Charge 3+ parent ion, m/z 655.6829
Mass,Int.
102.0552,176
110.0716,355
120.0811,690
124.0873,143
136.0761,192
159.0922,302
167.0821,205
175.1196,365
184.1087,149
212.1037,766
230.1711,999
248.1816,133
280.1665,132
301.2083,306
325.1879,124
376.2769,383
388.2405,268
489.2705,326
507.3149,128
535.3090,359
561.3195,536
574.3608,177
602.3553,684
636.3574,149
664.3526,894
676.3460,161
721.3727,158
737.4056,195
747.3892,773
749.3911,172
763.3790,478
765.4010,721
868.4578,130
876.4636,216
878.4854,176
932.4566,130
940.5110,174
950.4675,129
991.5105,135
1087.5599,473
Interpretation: [+229.1629]-ASFETLPNISDLC[+57.0215]LR 99%
PTMs: a TMT 6/10/11-plex tag on the N-terminus and carbamidomethylation on C13; Chemical formula: C83[13C]4H142N21[15N]O27S; Calculated mass: 1964.0240 Da; Mass error: +1.5 ppm; Intensity explained: 69%; Backbone bonds with an ion: 11 of 14; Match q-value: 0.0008; Taxon: Homo sapiens; Precursor neutral mass: 1964.027 Da; Order taken from the database: P7-N8, L12-L14
Explained peaks: y1 = 175.1196; y4 = 561.3195; y5 = 676.3460; y6 = 763.3790; y7 = 876.4636; y9 = 1087.5599; b1 = 301.2083; b2 = 388.2405; b3 = 535.3090; b4 = 664.3526; b5 = 765.4010; b6 = 878.4854; b5-H2O = 747.3892; a3 = 507.3149; a4 = 636.3574; a5 = 737.4056; int. PN-CO = 184.1087; int. PN = 212.1037; int. LPN = 325.1879; Imm-E = 102.0552; Imm-F = 120.0811; intact tag = 230.1711

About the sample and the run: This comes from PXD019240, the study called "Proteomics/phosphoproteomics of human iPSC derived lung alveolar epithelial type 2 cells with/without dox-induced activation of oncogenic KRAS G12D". The specimen is from Homo sapiens. Conditions of this sample: strain: iPSC line with NKX2-1 GFP and SFTPC tdTomato reporters; material: iPSC-derived alveolar epithelial type 2 cells; genotype: doxycycline-inducible KRAS G12D in AAVS1; extract: whole proteome; tmt mix: doxycycline vs vehicle. Digestion enzyme: trypsin. These spectra were measured on Q Exactive HF-X. Multiply charged fragments may be listed at their singly charged m/z, since the data were charge-deconvoluted.